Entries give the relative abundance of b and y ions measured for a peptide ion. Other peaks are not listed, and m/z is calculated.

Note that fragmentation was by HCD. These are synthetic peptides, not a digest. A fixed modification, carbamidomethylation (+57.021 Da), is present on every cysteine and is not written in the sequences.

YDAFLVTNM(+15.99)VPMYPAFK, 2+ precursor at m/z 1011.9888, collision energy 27
#1 147.113;53 = y1
#2 279.098;162 = b2
#3 294.181;131 = y2
#4 350.135;363 = b3
#5 462.271;1000 = y4
#6 497.203;143 = b4
#7 610.287;252 = b5
#8 625.334;164 = y5
#9 709.356;119 = b6
#10 853.428;999 = y7
#11 924.446;43 = b8
#12 952.496;258 = y8
#13 1099.531;145 = y9
#14 1170.550;80 = b10
#15 1213.574;216 = y10
#16 1314.622;664 = y11
#17 1413.691;334 = y12
#18 1526.775;101 = y13
#19 1561.707;48 = b13

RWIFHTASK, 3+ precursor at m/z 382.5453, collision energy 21
#1 147.113;203 = y1
#2 203.618;21 = y4²⁺
#3 234.145;208 = y2
#4 272.148;310 = y5²⁺
#5 302.174;17 = b4²⁺
#6 305.182;226 = y3
#7 343.188;69 = b2
#8 345.682;99 = y6²⁺
#9 370.703;675 = b5²⁺
#10 406.230;982 = y4
#11 421.227;373 = b6²⁺
#12 456.272;734 = b3
#13 456.746;248 = b7²⁺
#14 495.264;25 = y8²⁺
#15 500.262;699 = b8²⁺
#16 543.289;377 = y5
#17 603.340;1000 = b4
#18 690.357;69 = y6
#19 740.399;83 = b5
#20 803.441;10 = y7

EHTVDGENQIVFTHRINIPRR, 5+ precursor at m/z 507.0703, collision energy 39
#1 175.119;1000 = y1
#2 214.640;41 = y3²⁺
#3 267.109;540 = b2
#4 271.182;24 = y4²⁺
#5 354.553;52 = y8³⁺
#6 368.156;254 = b3
#7 384.746;36 = y6²⁺
#8 388.235;114 = y9³⁺
#9 428.273;129 = y3
#10 437.258;535 = y10³⁺
#11 462.796;43 = y7²⁺
#12 467.225;94 = b4
#13 470.281;852 = y11³⁺
#14 507.976;146 = y12³⁺
#15 581.849;262 = y9²⁺
#16 582.252;35 = b5
#17 639.273;84 = b6
#18 655.384;414 = y10²⁺
#19 704.918;208 = y11²⁺
#20 761.460;34 = y12²⁺
#21 768.316;79 = b7

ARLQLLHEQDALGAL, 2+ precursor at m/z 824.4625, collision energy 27
#1 132.102;17 = y1
#2 203.139;19 = y2
#3 228.146;11 = b2
#4 260.160;20 = y3
#5 341.230;8 = b3
#6 373.245;29 = y4
#7 416.761;17 = b7²⁺
#8 444.282;14 = y5
#9 469.288;31 = b4
#10 481.283;39 = b8²⁺
#11 545.312;85 = b9²⁺
#12 559.309;5 = y6
#13 582.372;60 = b5
#14 602.825;482 = b10²⁺
#15 638.344;1000 = b11²⁺
#16 687.367;21 = y7
#17 694.886;493 = b12²⁺
#18 695.456;96 = b6
#19 723.397;689 = b13²⁺
#20 758.915;545 = b14²⁺
#21 816.410;24 = y8
#22 832.515;138 = b7
#23 953.469;69 = y9
#24 961.558;84 = b8
#25 1066.553;17 = y10
#26 1089.616;33 = b9
#27 1179.637;11 = y11
#28 1204.643;54 = b10
#29 1275.680;39 = b11
#30 1388.765;15 = b12
#31 1420.779;5 = y13
#32 1445.786;6 = b13

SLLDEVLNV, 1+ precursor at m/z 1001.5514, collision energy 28
#1 201.123;218 = b2
#2 232.129;132 = y2
#3 314.207;144 = b3
#4 345.213;89 = y3
#5 429.234;391 = b4
#6 444.282;55 = y4
#7 558.277;766 = b5
#8 657.345;1000 = b6
#9 770.429;337 = b7
#10 884.472;109 = b8

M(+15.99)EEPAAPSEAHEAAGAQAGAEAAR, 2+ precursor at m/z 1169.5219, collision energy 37
#1 175.119;468 = y1
#2 277.085;746 = b2
#3 317.193;269 = y3
#4 406.128;1000 = b3
#5 574.294;320 = y6
#6 645.331;308 = y7
#7 847.398;698 = y18²⁺
#8 901.449;586 = y10
#9 966.962;427 = y21²⁺
#10 972.486;648 = y11
#11 1043.523;870 = y12
#12 1172.565;816 = y13
#13 1309.624;992 = y14
#14 1693.789;973 = y18
#15 1764.826;310 = y19
#16 1932.916;250 = y21

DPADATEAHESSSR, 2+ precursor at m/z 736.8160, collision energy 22
#1 470.188;78 = b5
#2 571.236;85 = b6
#3 630.776;86 = y12²⁺
#4 679.303;1000 = y13²⁺
#5 702.317;96 = y6
#6 773.354;89 = y7
#7 902.396;74 = y8
#8 1003.444;71 = y9
#9 1074.481;71 = y10
#10 1189.508;78 = y11

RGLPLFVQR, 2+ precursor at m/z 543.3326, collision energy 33
#1 175.119;1000 = y1
#2 214.130;48 = b2
#3 303.178;65 = y2
#4 327.214;162 = b3
#5 342.713;35 = b6²⁺
#6 380.229;82 = y6²⁺
#7 402.246;73 = y3
#8 537.351;405 = b5
#9 549.314;97 = y4
#10 662.398;60 = y5
#11 684.419;660 = b6
#12 759.451;571 = y6
#13 783.488;447 = b7
#14 872.535;126 = y7
#15 911.546;429 = b8
#16 929.557;556 = y8

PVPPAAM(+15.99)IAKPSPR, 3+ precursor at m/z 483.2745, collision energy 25
#1 175.119;3 = y1
#2 197.128;134 = b2
#3 228.632;6 = y4²⁺
#4 272.172;1 = y2
#5 292.679;2 = y5²⁺
#6 294.181;5 = b3
#7 359.204;1 = y3
#8 456.257;44 = y4
#9 458.258;2 = y8²⁺
#10 462.271;2 = b5
#11 493.776;4 = y9²⁺
#12 529.295;13 = y10²⁺
#13 533.308;2 = b6
#14 577.821;174 = y11²⁺
#15 584.352;10 = y5
#16 626.348;1000 = y12²⁺
#17 655.389;7 = y6
#18 675.882;15 = y13²⁺
#19 680.344;1 = b7
#20 768.473;3 = y7
#21 793.428;1 = b8
#22 915.508;1 = y8
#23 1057.582;1 = y10
#24 1154.635;2 = y11

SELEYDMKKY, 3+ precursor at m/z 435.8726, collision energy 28
#1 182.081;258 = y1
#2 217.082;584 = b2
#3 285.159;217 = y4²⁺
#4 310.176;160 = y2
#5 330.166;39 = b3
#6 342.673;25 = y5²⁺
#7 424.205;302 = y6²⁺
#8 438.271;116 = y3
#9 459.209;12 = b4
#10 488.726;316 = y7²⁺
#11 545.268;1000 = y8²⁺
#12 569.312;184 = y4
#13 609.789;97 = y9²⁺
#14 684.339;239 = y5
#15 847.402;623 = y6
#16 976.444;238 = y7

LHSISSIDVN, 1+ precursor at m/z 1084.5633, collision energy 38
#1 133.061;20 = y1
#2 232.129;15 = y2
#3 251.150;1000 = b2
#4 338.182;592 = b3
#5 451.266;38 = b4
#6 538.298;35 = b5
#7 625.330;32 = b6
#8 853.441;17 = b8

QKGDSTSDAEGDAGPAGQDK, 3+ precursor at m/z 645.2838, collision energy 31
#1 147.113;38 = y1
#2 257.161;7 = b2
#3 262.140;99 = y2
#4 308.158;368 = y6²⁺
#5 314.182;5 = b3
#6 336.669;136 = y7²⁺
#7 372.188;74 = y8²⁺
#8 390.198;29 = y3
#9 410.178;223 = b8²⁺
#10 429.209;30 = b4
#11 429.701;16 = y9²⁺
#12 445.696;112 = b9²⁺
#13 447.220;300 = y4
#14 458.212;23 = y10²⁺
#15 510.217;93 = b10²⁺
#16 516.241;18 = b5
#17 518.257;134 = y5
#18 522.733;22 = y11²⁺
#19 538.728;39 = b11²⁺
#20 558.252;14 = y12²⁺
#21 596.242;175 = b12²⁺
#22 615.310;680 = y6
#23 617.289;43 = b6
#24 631.760;27 = b13²⁺
#25 660.271;24 = b14²⁺
#26 672.331;1000 = y7
#27 704.321;37 = b7
#28 743.368;501 = y8
#29 819.348;186 = b8
#30 858.395;243 = y9
#31 890.385;164 = b9
#32 903.393;7 = y19²⁺
#33 915.417;702 = y10
#34 1019.428;51 = b10
#35 1044.459;161 = y11
#36 1076.449;25 = b11
#37 1115.496;31 = y12
#38 1191.476;37 = b12
#39 1230.523;12 = y13
#40 1262.513;19 = b13
#41 1319.535;24 = b14

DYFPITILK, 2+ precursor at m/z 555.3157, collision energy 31
#1 147.113;31 = y1
#2 260.197;36 = y2
#3 279.098;423 = b2
#4 342.736;195 = y6²⁺
#5 373.281;40 = y3
#6 416.271;121 = y7²⁺
#7 426.166;21 = b3
#8 474.329;103 = y4
#9 587.413;62 = y5
#10 684.465;1000 = y6
#11 831.534;383 = y7
#12 850.435;4 = b7